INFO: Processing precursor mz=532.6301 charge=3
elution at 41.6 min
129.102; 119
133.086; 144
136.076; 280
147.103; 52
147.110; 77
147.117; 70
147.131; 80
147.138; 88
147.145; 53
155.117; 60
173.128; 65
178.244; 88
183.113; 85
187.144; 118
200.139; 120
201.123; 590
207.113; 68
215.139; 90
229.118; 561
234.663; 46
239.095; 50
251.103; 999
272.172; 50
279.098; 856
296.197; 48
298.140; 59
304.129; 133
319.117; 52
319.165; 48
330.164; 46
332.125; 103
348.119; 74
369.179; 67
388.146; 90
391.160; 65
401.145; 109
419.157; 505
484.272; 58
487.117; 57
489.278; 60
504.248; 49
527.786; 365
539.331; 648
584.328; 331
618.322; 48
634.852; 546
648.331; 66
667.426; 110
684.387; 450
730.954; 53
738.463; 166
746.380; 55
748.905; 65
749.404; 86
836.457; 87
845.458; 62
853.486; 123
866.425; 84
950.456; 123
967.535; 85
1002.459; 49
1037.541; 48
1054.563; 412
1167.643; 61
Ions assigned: {"272.17": "y_2 +PR", "539.33": "y_5 +PVA", "667.43": "y_6 +K", "738.46": "y_7 +A", "853.49": "y_8 +D", "967.54": "y_9 +N", "484.27": "y_9++", "1054.56": "y_10 +S", "527.79": "y_10++", "1167.64": "y_11 +I", "584.33": "y_11++", "634.85": "y_12++ +T", "684.39": "y_13++ +V", "748.91": "y_14++ +E", "229.12": "b_2 +VE", "836.46": "y_8-NH3", "1037.54": "y_10-NH3", "201.12": "a_2", "187.14": "int. TI-CO", "200.14": "int. AK", "215.14": "int. TI", "330.16": "int. EVT", "388.15": "int. SNDA", "749.40": "y_14++ M+1"}
Possible sequences: {"VEVTISNDAKPVAPR": "firm"}
Modifications: none
Chemical formula: C69H118N20O23
Explained intensity: 50%
Backbone bonds with an ion: 11 of 14
Order not shown by the fragments: P11-A13, P14-R15

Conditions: Digestion: trypsin.